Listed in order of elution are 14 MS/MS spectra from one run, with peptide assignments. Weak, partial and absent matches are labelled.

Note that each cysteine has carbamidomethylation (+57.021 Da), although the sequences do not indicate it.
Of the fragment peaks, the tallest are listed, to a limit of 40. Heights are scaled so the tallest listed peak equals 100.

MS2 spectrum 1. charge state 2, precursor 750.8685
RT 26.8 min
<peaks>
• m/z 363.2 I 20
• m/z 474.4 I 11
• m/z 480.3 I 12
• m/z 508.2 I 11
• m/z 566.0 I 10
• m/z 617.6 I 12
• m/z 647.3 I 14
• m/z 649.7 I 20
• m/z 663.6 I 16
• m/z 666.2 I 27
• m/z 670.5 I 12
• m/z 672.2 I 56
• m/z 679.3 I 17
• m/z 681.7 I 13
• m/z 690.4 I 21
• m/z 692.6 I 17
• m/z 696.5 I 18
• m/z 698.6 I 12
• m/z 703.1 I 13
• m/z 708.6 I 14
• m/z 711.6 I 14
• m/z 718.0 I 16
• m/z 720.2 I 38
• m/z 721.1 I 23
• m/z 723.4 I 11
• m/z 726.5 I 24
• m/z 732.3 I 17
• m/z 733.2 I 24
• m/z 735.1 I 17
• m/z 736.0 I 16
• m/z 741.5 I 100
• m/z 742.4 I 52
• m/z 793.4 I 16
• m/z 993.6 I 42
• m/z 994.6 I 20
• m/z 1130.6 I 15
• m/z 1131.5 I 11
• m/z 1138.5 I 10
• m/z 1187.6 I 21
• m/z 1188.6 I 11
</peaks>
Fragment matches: y3 = 363.2, y7 = 793.4, y9 = 993.6, y10 = 1130.6, y10++ = 566.0, y11 = 1187.6, b5 = 508.2, b11 = 1138.5, b7-H2O = 690.4, a5 = 480.3, parent-H2O++ = 741.5, y9 isotope = 994.6, y10 isotope = 1131.5, y11 isotope = 1188.6
Proposed peptide: ANQGHSITTVESEK
Posterior probability: 0.90
PTMs: none; Matched intensity: 38%

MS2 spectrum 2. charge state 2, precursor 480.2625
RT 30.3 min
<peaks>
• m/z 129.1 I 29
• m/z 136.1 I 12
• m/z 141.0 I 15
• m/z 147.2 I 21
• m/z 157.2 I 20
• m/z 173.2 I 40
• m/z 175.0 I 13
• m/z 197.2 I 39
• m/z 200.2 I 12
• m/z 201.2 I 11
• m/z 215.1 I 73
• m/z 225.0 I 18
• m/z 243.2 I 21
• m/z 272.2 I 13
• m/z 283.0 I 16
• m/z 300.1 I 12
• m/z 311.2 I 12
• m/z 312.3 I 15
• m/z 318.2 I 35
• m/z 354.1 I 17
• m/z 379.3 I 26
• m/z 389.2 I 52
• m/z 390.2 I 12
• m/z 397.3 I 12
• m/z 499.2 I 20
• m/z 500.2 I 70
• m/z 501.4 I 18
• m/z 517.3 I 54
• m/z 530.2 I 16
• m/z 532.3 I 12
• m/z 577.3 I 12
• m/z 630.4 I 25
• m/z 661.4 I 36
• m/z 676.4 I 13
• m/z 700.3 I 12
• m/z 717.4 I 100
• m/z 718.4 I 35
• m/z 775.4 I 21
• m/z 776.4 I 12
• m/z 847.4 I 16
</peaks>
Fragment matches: y1 = 147.2, y3 = 318.2, y4 = 389.2, y5 = 517.3, y6 = 630.4, y7 = 717.4, y1-H2O = 129.1, b3-H2O = 312.3, a2 = 215.1, b2 or y2-H2O = 243.2, y4 isotope = 390.2, y7 isotope = 718.4
Proposed peptide: ELSIQAGNK
Posterior probability: 0.99
PTMs: none; Matched intensity: 46%

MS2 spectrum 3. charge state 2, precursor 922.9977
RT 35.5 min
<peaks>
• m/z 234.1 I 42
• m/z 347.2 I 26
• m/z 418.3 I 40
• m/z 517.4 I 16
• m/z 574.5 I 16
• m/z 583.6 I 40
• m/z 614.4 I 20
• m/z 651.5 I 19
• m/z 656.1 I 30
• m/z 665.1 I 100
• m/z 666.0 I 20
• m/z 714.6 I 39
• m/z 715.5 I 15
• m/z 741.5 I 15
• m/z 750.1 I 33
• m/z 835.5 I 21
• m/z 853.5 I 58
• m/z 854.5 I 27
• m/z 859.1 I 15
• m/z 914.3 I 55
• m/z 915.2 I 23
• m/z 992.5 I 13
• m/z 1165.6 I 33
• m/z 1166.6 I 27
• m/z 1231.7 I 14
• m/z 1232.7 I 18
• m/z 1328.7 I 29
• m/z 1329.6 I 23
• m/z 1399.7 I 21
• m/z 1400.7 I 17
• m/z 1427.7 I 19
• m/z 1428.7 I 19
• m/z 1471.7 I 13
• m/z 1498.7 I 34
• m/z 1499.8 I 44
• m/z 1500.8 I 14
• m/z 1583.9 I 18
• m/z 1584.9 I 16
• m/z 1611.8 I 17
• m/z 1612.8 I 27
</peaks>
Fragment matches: y2 = 234.1, y3 = 347.2, y4 = 418.3, y5 = 517.4, y9 = 992.5, y12 = 1231.7, b5 = 614.4, b8 = 853.5, b11 = 1165.6, b11++ = 583.6, b12 = 1328.7, b12++ = 665.1, b13 = 1427.7, b13++ = 714.6, b14 = 1498.7, b14++ = 750.1, b15 = 1611.8, b8-H2O = 835.5, a13 = 1399.7, a15 = 1583.9, parent-H2O++ = 914.3, b8 isotope = 854.5, b11 isotope = 1166.6, b12 isotope = 1329.6, b13 isotope = 1428.7
Proposed peptide: ETLNRPAAPTNYVAISK
Posterior probability: 0.90
PTMs: none; Matched intensity: 72%

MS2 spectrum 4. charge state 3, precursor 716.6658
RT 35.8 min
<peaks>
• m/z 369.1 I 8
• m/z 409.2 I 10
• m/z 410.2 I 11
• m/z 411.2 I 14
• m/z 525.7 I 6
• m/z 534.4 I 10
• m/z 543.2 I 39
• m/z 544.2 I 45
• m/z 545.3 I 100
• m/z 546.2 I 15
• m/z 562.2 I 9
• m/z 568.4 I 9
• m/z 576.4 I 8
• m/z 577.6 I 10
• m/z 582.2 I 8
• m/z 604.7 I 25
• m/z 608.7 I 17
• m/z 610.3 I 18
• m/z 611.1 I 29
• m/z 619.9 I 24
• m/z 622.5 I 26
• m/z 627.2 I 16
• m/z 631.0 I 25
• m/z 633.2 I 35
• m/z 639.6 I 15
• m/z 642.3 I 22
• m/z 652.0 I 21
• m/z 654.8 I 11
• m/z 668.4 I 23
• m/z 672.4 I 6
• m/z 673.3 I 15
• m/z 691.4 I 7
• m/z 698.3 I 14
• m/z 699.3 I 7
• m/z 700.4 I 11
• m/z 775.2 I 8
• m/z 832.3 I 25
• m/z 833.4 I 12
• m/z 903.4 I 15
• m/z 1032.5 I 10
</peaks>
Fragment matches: y9 = 775.2, y10 = 832.3, y11 = 903.4, y12 = 1032.5, y13-H2O++ = 543.2, b4-H2O = 369.1, b7-H2O = 642.3, y16-H2O++ or y8-H2O = 700.4, y10 isotope = 833.4
Proposed peptide: [Acetyl]-AATTTTAASINAEAGGGGGGAEDR
Posterior probability: 0.60

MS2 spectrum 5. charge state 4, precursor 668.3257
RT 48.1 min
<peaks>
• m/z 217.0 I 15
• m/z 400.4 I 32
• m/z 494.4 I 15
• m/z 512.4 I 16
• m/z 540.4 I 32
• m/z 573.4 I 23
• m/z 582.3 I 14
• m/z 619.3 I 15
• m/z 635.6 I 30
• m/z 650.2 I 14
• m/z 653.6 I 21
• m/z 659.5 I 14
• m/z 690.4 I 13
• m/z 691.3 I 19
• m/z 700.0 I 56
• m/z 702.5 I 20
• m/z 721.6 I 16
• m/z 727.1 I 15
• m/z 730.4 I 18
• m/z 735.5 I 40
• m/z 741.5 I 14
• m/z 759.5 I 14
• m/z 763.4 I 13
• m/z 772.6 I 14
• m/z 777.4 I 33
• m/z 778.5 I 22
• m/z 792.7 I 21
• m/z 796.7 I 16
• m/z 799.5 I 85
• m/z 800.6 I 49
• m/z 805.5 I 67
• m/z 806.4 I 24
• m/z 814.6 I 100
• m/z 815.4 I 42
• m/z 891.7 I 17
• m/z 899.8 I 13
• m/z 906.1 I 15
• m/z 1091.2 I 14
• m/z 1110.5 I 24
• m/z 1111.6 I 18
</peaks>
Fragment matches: y5 = 573.4, y6 = 702.5, y7 = 799.5, y7++ = 400.4, y20+++ = 730.4, b11++ = 635.6, b12++ = 700.0, b13++ = 735.5, b15++ = 814.6, b15-H2O++ = 805.5, y7 isotope = 800.6
Proposed peptide: DDNHNFSARPDEATGPFPESILLK
Posterior probability: 0.90
PTMs: none; Matched intensity: 49%

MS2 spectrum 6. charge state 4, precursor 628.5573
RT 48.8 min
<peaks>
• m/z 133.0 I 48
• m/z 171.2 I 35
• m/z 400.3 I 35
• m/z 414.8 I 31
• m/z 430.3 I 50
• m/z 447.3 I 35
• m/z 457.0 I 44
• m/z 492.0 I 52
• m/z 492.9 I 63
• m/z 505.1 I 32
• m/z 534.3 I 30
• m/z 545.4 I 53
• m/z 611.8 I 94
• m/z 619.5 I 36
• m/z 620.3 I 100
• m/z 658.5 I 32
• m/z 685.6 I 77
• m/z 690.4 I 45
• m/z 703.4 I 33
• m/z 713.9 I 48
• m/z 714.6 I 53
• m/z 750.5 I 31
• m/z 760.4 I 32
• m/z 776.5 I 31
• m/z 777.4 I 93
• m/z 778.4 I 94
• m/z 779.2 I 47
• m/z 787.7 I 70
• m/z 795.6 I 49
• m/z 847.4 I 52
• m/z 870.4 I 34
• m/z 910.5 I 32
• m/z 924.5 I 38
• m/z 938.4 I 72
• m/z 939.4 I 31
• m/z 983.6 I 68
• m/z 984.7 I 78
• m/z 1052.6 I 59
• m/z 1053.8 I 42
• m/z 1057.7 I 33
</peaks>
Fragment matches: y4 = 430.3, y5 = 545.4, y6 = 658.5, y7 = 795.6, y8 = 924.5, y9 = 1052.6, y11++ = 611.8, y12++ = 685.6, y13++ = 713.9, y14++ = 787.7, b5 = 620.3, b7 = 778.4, b8 = 938.4, b3-H2O = 400.3, b7-H2O = 760.4, b7 isotope = 779.2, b8 isotope = 939.4, y9 isotope = 1053.8
Proposed peptide: RNFSDTGCFGFGIQEHIDLGIK
Posterior probability: 0.99
PTMs: only the fixed ones; Matched intensity: 51%

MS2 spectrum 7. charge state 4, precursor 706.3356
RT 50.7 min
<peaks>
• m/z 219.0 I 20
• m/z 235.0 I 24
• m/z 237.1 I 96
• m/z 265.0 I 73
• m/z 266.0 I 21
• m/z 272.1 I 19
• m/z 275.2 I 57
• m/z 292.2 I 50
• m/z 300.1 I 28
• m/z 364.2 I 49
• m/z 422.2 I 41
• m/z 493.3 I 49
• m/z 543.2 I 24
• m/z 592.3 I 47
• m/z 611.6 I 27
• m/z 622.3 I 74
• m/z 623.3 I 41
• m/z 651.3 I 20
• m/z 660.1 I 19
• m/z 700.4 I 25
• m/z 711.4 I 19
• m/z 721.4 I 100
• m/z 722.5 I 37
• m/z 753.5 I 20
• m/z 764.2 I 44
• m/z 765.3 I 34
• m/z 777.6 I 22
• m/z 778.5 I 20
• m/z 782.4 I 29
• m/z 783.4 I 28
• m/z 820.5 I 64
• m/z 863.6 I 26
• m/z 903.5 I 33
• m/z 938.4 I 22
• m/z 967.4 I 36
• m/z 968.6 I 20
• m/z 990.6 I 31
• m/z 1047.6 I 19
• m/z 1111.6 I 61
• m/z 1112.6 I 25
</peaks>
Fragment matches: y3 = 275.2, y4 = 422.2, y5 = 493.3, y6 = 622.3, y7 = 721.4, y8 = 820.5, y9 = 967.4, y11 = 1111.6, y13++ = 700.4, b3 = 364.2, b6 = 711.4, b7 = 782.4, b9 = 938.4, y21-H2O++ = 1047.6, a2 = 237.1, y7 isotope = 722.5, y9 isotope = 968.6, y11 isotope = 1112.6
Proposed peptide: TYVLSFAVGDANNACQGSM[Oxidation]VVEAFAGK
Posterior probability: 0.99
PTMs: oxidation on M19; Matched intensity: 55%

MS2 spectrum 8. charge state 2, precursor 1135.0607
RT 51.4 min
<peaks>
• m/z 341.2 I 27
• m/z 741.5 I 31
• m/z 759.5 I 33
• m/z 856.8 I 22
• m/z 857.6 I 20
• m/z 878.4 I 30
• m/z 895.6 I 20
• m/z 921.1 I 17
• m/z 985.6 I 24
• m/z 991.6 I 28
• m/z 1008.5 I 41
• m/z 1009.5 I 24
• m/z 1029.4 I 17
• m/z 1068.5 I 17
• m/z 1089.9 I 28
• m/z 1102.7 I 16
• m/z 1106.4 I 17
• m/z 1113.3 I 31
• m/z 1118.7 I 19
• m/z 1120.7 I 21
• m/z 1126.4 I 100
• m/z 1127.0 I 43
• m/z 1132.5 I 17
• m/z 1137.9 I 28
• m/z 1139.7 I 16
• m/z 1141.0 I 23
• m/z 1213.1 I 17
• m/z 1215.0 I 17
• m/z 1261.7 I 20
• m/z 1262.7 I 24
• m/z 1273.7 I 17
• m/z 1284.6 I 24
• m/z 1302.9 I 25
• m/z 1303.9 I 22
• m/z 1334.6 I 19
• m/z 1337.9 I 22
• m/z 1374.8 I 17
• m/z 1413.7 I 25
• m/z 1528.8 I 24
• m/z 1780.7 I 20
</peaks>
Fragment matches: y8 = 895.6, y9 = 1008.5, y11 = 1284.6, y12 = 1413.7, y13 = 1528.8, b3 = 341.2, b6 = 741.5, b8 = 985.6, b9 = 1132.5, b10 = 1261.7, b11 = 1374.8, y8-NH3 = 878.4, y9-NH3 = 991.6, parent-H2O++ = 1126.4, y9 isotope = 1009.5
Proposed peptide: VLQMLRDEFELTMALSGCR
Posterior probability: 0.90
PTMs: only the fixed ones; Matched intensity: 45%

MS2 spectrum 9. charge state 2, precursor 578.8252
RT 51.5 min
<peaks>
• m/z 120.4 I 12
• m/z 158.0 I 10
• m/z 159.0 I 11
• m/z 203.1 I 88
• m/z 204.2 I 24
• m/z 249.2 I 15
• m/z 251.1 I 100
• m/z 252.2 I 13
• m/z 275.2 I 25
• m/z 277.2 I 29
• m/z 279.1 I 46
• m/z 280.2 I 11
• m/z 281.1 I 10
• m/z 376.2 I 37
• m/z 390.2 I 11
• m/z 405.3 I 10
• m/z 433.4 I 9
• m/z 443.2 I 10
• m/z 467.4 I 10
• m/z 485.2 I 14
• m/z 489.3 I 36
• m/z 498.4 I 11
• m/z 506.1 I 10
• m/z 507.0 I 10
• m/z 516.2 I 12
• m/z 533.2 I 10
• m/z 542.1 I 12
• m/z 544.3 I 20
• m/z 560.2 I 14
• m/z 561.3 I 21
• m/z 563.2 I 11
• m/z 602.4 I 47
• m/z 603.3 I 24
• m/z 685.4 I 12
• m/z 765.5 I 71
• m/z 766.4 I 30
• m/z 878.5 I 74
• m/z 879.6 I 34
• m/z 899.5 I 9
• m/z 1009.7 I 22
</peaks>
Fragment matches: y3 = 275.2, y4 = 376.2, y5 = 489.3, y6 = 602.4, y7 = 765.5, y8 = 878.5, b2 = 279.1, a2 = 251.1, y6 isotope = 603.3, y7 isotope = 766.4, y8 isotope = 879.6
Proposed peptide: FMLYLLTAGK
Posterior probability: 0.99
PTMs: none; Matched intensity: 53%

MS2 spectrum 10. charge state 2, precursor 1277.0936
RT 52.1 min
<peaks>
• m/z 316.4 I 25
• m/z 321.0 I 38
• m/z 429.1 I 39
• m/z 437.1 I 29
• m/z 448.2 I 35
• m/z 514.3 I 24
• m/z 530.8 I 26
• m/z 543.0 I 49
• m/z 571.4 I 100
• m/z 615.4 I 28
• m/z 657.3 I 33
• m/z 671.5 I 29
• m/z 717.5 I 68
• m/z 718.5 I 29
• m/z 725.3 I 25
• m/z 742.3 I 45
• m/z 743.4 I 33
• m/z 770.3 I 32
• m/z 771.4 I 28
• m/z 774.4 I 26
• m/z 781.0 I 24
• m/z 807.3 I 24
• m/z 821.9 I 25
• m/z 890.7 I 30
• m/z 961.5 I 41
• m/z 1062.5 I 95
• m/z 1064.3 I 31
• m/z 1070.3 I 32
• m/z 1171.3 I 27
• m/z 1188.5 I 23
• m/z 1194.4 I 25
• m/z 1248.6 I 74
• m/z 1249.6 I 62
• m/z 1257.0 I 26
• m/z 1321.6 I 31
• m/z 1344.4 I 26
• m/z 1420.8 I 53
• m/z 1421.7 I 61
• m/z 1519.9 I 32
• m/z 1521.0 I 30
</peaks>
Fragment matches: y4 = 448.2, y7 = 717.5, y9 = 961.5, y10 = 1062.5, y11 = 1248.6, y13 = 1420.8, y14 = 1519.9, b7-H2O = 774.4, y7 isotope = 718.5, y11 isotope = 1249.6, y14 isotope = 1521.0
Proposed peptide: DTFPSDELEVTAWTEDGLVMAAR
Posterior probability: 0.90
PTMs: none; Matched intensity: 36%

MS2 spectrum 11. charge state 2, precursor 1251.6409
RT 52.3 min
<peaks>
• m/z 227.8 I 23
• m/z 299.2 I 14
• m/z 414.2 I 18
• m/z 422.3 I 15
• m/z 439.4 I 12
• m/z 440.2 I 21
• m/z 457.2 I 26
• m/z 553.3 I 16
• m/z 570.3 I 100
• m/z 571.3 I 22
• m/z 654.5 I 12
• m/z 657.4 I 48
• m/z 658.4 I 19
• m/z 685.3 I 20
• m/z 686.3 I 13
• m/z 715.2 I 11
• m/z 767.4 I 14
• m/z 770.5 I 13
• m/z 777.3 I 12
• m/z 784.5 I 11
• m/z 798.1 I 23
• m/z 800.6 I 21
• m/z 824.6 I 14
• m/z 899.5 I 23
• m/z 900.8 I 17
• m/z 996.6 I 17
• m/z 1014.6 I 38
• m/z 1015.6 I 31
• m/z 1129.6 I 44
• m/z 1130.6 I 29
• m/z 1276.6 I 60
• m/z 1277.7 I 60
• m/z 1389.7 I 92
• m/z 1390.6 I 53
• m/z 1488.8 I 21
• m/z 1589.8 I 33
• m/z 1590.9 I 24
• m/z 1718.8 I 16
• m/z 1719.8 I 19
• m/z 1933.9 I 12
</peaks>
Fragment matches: y6 = 657.4, y7 = 770.5, y8 = 899.5, y10 = 1129.6, y11 = 1276.6, y12 = 1389.7, y14 = 1589.8, y15 = 1718.8, b5 = 457.2, b7 = 685.3, b8 = 784.5, b5-H2O = 439.4, b5-NH3 = 440.2, b8-NH3 = 767.4, b6-NH3 or y5-NH3 = 553.3, y5 or b6 = 570.3, b10-H2O or y9-H2O = 996.6, y9 or b10 = 1014.6, y13 or b14 = 1488.8, y6 isotope = 658.4, y10 isotope = 1130.6, y11 isotope = 1277.7, y12 isotope = 1390.6, y14 isotope = 1590.9, y15 isotope = 1719.8
Proposed peptide: SAINALDVETVIFDDELSPGQLR
Posterior probability: 0.99
PTMs: none; Matched intensity: 76%

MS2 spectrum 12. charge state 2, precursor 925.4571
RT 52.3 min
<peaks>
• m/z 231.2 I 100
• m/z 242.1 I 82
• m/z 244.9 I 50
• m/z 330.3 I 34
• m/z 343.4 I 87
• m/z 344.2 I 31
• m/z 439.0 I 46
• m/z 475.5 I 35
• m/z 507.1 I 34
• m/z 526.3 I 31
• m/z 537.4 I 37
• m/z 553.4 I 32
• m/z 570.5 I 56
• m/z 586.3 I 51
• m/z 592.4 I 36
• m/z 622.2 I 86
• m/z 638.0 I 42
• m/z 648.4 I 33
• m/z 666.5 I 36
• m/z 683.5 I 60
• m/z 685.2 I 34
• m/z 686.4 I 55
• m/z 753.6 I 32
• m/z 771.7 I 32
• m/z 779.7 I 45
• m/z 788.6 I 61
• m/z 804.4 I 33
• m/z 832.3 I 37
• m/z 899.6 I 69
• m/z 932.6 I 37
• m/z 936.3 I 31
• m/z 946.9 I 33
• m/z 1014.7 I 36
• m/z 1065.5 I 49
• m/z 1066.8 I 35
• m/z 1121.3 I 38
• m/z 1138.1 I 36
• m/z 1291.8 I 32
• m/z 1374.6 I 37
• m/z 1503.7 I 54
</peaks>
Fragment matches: y2 = 231.2, y3 = 330.3, y7 = 804.4, b2 = 242.1, b3 = 343.4, b5 = 570.5, b6 = 683.5, b5-NH3 = 553.4, b6-NH3 = 666.5, b7-NH3 = 753.6, b8-H2O = 899.6
Proposed peptide: LQTLNLSFEDDDEVLV
Posterior probability: 0.90
PTMs: none; Matched intensity: 34%

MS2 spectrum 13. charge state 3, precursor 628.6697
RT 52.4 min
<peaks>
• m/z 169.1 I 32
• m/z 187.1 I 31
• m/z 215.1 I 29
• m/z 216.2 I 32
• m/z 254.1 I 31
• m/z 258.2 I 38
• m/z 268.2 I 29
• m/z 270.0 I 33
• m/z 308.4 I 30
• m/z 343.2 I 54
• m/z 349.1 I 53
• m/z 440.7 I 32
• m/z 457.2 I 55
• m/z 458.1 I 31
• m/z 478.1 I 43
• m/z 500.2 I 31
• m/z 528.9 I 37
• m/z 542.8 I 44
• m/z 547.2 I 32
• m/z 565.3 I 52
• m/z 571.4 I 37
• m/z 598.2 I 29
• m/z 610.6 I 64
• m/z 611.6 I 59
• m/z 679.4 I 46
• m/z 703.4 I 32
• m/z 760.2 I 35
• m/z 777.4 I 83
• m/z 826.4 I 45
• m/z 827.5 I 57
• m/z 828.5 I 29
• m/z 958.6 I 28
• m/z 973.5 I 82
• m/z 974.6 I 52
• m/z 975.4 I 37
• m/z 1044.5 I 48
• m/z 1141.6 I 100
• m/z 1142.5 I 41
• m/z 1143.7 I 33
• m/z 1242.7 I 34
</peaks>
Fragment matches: y5 = 565.3, y6 = 679.4, y7 = 826.4, y8 = 973.5, y9 = 1044.5, y10 = 1141.6, y10++ = 571.4, y11 = 1242.7, b4 = 343.2, b3-H2O = 254.1, y8 isotope = 974.6, y10 isotope = 1142.5
Proposed peptide: GTIASVITPAFFNSIMSK
Posterior probability: 0.99
PTMs: none; Matched intensity: 36%

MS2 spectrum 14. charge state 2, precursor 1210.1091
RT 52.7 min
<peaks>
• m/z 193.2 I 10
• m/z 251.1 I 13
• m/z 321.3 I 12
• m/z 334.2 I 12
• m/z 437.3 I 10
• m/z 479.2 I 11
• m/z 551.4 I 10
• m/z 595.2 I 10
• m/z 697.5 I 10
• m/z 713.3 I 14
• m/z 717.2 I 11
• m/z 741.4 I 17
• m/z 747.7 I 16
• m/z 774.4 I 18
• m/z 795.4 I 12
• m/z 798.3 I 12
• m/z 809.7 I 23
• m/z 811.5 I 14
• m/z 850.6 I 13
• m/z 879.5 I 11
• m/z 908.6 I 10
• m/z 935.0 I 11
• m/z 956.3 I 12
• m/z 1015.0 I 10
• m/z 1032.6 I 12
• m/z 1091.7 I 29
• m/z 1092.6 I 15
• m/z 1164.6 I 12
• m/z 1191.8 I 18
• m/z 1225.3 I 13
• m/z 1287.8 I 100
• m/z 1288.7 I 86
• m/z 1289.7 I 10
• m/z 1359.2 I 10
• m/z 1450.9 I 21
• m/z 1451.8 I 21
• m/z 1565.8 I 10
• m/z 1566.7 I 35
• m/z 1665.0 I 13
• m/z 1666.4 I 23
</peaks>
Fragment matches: y9 = 1091.7, y11 = 1287.8, y12 = 1450.9, y13 = 1565.8, y14 = 1665.0, b3 = 334.2, b4-H2O = 479.2, y9 isotope = 1092.6, y11 isotope = 1288.7, y12 isotope = 1451.8
Proposed peptide: LYGYEEVDYPVLETEALFIR
Posterior probability: 0.90
PTMs: none; Matched intensity: 44%

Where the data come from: The biological material was derived from Arabidopsis thaliana. The study asks how CLE45 peptide signalling through the receptor kinase BAM3 regulates its downstream effector MAKR5 in Arabidopsis vascular development. MAKR5-GFP was immunoprecipitated from wild-type or bam3-2 backgrounds after mock or CLE45 treatment in three experiments (roots, seedlings, VISUAL-assay cotyledons). Interactors and MAKR5 phosphorylation were analysed by LC-MS/MS. Experimental condition: treatment: CLE45 peptide; material: roots; dose: 20 nM; time: 3 h treatment; extract: anti-GFP immunoprecipitate, gel lane 15-250 kDa. The proteins had been digested by trypsin. Run on Orbitrap Fusion. MS2 resolution: low (0.5 m/z tolerance).